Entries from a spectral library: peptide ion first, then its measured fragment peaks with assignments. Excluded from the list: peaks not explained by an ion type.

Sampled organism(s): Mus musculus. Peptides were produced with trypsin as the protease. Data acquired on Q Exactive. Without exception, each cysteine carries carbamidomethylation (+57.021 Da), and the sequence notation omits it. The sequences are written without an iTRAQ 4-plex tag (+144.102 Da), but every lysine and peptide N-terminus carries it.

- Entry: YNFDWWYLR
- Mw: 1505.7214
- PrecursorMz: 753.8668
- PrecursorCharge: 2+
Mass         I            Ion
120.0810     343          immonium F
136.0760     456          immonium Y
145.1090     769          cleaved tag
159.0920     451          immonium W
175.1190     538          y1
271.1760     137          y2-NH3
308.1740     153          b1
637.3450     157          y4
684.3120     568          b4
823.4270     999          y5
870.3940     134          b5
1085.5179    144          y7
1199.5610    285          y8
Conf.: 0.99

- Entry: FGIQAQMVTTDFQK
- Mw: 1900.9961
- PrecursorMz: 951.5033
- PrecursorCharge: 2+
Mass         I            Ion
101.0710     60           immonium Q
120.0810     127          immonium F
145.1090     569          cleaved tag
200.1030     170          int(QA)
201.1230     44           int(VT)
242.1490     49           int(IQ)
260.1060     55           int(QM)
264.1830     110          a1
291.2150     924          y1
292.1780     271          b1
299.1700     67           int(GIQ)
300.1190     57           int(TTD-H2O)
318.1290     73           int(TTD)
328.1610     112          int(QAQ)
331.1430     85           int(AQM)
349.1990     502          b2
359.1730     48           int(QMV)
401.2640     168          y2-H2O
402.2460     425          y2-NH3
419.2730     284          y2
434.2880     999          a3
462.2830     889          b3
562.3470     168          a4
566.3420     896          y3
590.3420     990          b4
661.3790     437          b5
681.3690     240          y4
761.4450     90           a6
772.4130     48           b6-NH3
782.4170     245          y5
789.4380     572          b6
865.4510     53           y6-H2O
883.4640     385          y6
892.4840     46           a7
903.4530     45           b7-NH3
920.4790     201          b7
982.5340     148          y7
1019.5440    57           b8
1113.5710    136          y8
1241.6290    50           y9
1312.6700    52           y10
Conf.: 0.99

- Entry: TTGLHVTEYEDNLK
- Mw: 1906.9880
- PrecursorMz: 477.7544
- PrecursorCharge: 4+
Mass         I            Ion
102.0550     94           immonium E
110.0710     363          immonium H
136.0760     514          immonium Y
145.1080     199          cleaved tag
231.0970     40           int(TE)
291.2150     999          y1
327.6880     483          b5²⁺
377.2220     125          b6²⁺
404.2260     83           b3
404.2990     193          y2
418.7410     281          b7-H2O²⁺
427.7460     160          b7²⁺
483.2620     179          b8-H2O²⁺
489.3150     99           a4
492.2670     251          b8²⁺
501.3150     149          y3-NH3
517.3100     335          b4
518.3440     53           y3
616.3400     97           y4-NH3
626.3750     91           a5
633.3680     88           y4
654.3700     209          b5
753.4400     40           b6
Conf.: 0.99